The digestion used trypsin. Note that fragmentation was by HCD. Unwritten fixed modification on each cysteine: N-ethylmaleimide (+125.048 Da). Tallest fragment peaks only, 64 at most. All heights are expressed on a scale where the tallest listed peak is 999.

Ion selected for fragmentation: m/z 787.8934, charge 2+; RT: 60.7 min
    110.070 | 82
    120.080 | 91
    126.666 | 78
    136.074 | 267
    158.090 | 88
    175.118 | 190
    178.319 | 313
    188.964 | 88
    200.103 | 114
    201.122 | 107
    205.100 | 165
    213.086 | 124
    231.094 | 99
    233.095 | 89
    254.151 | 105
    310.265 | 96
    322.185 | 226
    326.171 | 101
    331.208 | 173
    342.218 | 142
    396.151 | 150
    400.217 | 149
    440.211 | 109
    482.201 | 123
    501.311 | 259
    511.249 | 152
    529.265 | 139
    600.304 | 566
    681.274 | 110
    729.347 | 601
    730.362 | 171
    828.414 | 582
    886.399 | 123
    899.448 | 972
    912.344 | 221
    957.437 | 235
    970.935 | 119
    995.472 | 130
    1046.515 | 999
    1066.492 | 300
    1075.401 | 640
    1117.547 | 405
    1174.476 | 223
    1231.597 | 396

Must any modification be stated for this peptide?
No modifications to list.

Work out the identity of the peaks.
mz,ion
175.12,y1
331.21,y3
600.30,y6
729.35,y7
828.41,y8
899.45,y9
1046.52,y10
1117.55,y11
1231.60,y12
231.09,b2
529.27,b5
158.09,y1-NH3
213.09,b2-H2O
326.17,b3-H2O
440.21,b4-H2O
511.25,b5-H2O
400.22,int(TLNA)
120.08,F immonium

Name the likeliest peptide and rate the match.
ETLNAFAVEGPDGVR - 99%

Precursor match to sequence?
Using the theoretical m/z of 787.8941, one obtains an error of -0.9 ppm.